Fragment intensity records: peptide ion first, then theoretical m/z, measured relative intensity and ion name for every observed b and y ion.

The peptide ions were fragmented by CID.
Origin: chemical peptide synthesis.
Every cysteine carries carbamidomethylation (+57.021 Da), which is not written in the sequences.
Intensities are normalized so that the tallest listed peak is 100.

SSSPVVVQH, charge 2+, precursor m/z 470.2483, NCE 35
156.077	100	y1+
175.071	6	b2+
262.103	4	b3+
284.135	4	y2+
339.700	34	y6++
383.204	98	y3+
458.225	11	b5+
482.272	9	y4+
557.293	15	b6+
581.341	4	y5+
656.361	4	b7+
678.393	49	y6+
765.425	81	y7+
784.420	77	b8+

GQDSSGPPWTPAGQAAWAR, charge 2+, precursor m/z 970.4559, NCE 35
432.235	9	y3+
464.243	1	y9++
503.272	7	y4+
532.200	2	b6+
574.310	10	y5+
702.368	3	y6+
704.860	66	y13++
733.370	12	y14++
759.390	10	y7+
776.886	1	y15++
820.402	7	y16++
830.427	3	y8+
877.916	6	y17++
912.385	16	b9+
927.480	100	y9+
941.945	2	y18++
1013.432	24	b10+
1028.527	45	y10+
1181.522	5	b12+
1214.607	3	y11+
1311.659	11	y12+
1366.602	4	b14+
1408.712	12	y13+
1437.639	4	b15+
1465.734	9	y14+
1508.676	6	b16+
1552.766	2	y15+
1694.756	5	b17+
1765.793	4	b18+

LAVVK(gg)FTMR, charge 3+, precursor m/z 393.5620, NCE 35
175.119	4	y1+
185.128	26	b2+
204.107	2	y3++
277.641	2	y4++
284.197	10	b3+
306.159	14	y2+
313.205	12	b5++
383.265	14	b4+
386.739	10	b6++
398.710	5	y5++
407.207	23	y3+
437.263	3	b7++
448.245	18	y6++
497.779	100	y7++
502.784	1	b8++
533.297	26	y8++
554.276	25	y4+
625.403	2	b5+
796.413	2	y5+

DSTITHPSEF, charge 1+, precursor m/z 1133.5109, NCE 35
417.198	1	b4+
479.214	29	y4+
518.246	6	b5+
616.273	15	y5+
655.305	100	b6+
717.320	34	y6+
752.357	6	b7+
830.404	8	y7+
839.389	8	b8+
931.452	16	y8+
968.432	79	b9+
1018.484	54	y9+

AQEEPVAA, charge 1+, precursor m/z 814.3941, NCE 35
357.213	46	y4+
458.188	8	b4+
486.256	3	y5+
555.241	2	b5+
615.298	7	y6+
654.309	49	b6+
725.346	100	b7+

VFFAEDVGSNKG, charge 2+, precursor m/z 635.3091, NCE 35
204.134	3	y2+
247.144	26	b2+
318.177	7	y3+
394.213	19	b3+
405.209	13	y4+
438.707	2	y9++
462.231	36	y5+
465.250	14	b4+
512.241	32	y10++
561.299	23	y6+
585.775	30	y11++
594.292	24	b5+
597.793	61	b11++
676.326	26	y7+
709.319	21	b6+
805.369	34	y8+
808.388	51	b7+
865.409	18	b8+
876.406	46	y9+
952.441	7	b9+
1023.474	100	y10+
1066.484	11	b10+
1170.543	3	y11+

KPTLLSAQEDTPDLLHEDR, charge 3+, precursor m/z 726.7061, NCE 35
226.155	9	b2+
278.627	6	y4++
290.146	15	y2+
327.203	2	b3+
335.169	4	y5++
356.224	2	b7++
391.711	14	y6++
419.188	18	y3+
420.253	4	b8++
440.287	5	b4+
449.225	6	y7++
484.774	5	b9++
497.751	73	y8++
542.288	5	b10++
548.275	100	y9++
553.371	39	b5+
556.247	61	y4+
592.812	23	b11++
605.789	23	y10++
640.403	17	b6+
641.338	9	b12++
669.331	38	y5+
670.310	26	y11++
698.851	31	b13++
711.440	26	b7+
734.339	2	y12++
755.393	7	b14++
769.858	5	y13++
782.416	17	y6+
811.935	10	b15++
813.374	36	y14++
839.499	12	b8+
869.916	26	y15++
880.465	23	b16++
897.442	19	y7+
926.458	10	y16++
944.986	26	b17++
968.541	24	b9+
976.982	25	y17++
994.495	78	y8+
1002.500	31	b18++
1025.508	45	y18++
1083.568	49	b10+
1095.543	13	y9+
1184.616	26	b11+
1210.570	8	y10+
1339.612	3	y11+
1396.695	4	b13+
1509.780	1	b14+
1625.740	2	y14+

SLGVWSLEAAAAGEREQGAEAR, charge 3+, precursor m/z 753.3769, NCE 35
258.145	4	b3+
357.213	7	b4+
458.733	1	y8++
543.293	4	b5+
551.765	5	y10++
587.284	3	y11++
622.803	5	y12++
630.325	2	b6+
658.321	5	y13++
693.840	7	y14++
743.409	1	b7+
814.903	10	y16++
858.419	33	y17++
942.466	3	b19++
943.488	2	b9+
951.459	100	y18++
1000.993	6	y19++
1014.525	1	b10+
1029.504	56	y20++

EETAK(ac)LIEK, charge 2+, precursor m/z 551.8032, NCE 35
259.092	9	b2+
276.155	36	y2+
301.145	3	b5++
336.718	5	y5++
357.687	3	b6++
360.140	3	b3+
372.237	5	y6++
389.239	29	y3+
414.229	16	b7++
422.761	42	y7++
431.177	9	b4+
478.750	5	b8++
487.282	10	y8++
502.324	100	y4+
601.283	5	b5+
672.429	60	y5+
714.367	4	b6+
743.466	19	y6+
827.451	10	b7+
844.514	21	y7+
956.494	26	b8+
973.556	6	y8+

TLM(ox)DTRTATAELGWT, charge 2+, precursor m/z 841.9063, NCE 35
306.145	4	y2+
363.166	3	y3+
476.250	11	y4+
477.201	3	b4+
604.285	5	b11++
605.293	12	y5+
660.827	6	b12++
661.323	6	y12++
676.330	6	y6+
689.338	20	b13++
734.350	9	b6+
777.378	9	y7+
782.377	100	b14++
791.383	1	y14++
906.435	14	b8+
949.463	3	y9+
1007.483	15	b9+
1078.520	37	b10+
1105.564	2	y10+
1206.611	4	y11+
1207.562	37	b11+
1320.646	30	b12+
1321.638	14	y12+
1377.668	22	b13+

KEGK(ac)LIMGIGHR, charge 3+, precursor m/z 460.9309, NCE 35
175.119	5	y1+
185.103	4	y3++
241.645	4	y4++
243.140	1	b4++
270.156	13	y5++
299.682	6	b5++
312.178	7	y2+
335.676	39	y6++
356.224	12	b6++
369.199	66	y3+
392.218	9	y7++
421.744	4	b7++
448.760	13	y8++
450.255	10	b8++
482.283	17	y4+
485.272	11	b4+
533.813	1	y9++
535.307	2	b10++
539.305	100	y5+
562.324	9	y10++
598.356	40	b5+
603.837	6	b11++
626.845	37	y11++
670.345	56	y6+
711.440	50	b6+
783.429	4	y7+
842.480	8	b7+
899.502	13	b8+

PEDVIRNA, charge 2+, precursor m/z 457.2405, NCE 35
204.098	2	y2+
227.103	31	b2+
342.130	27	b3+
355.695	5	b6++
360.199	21	y3+
408.714	1	y7++
412.717	37	b7++
441.198	21	b4+
473.283	37	y4+
554.282	5	b5+
572.352	22	y5+
687.378	100	y6+
710.383	7	b6+
816.421	20	y7+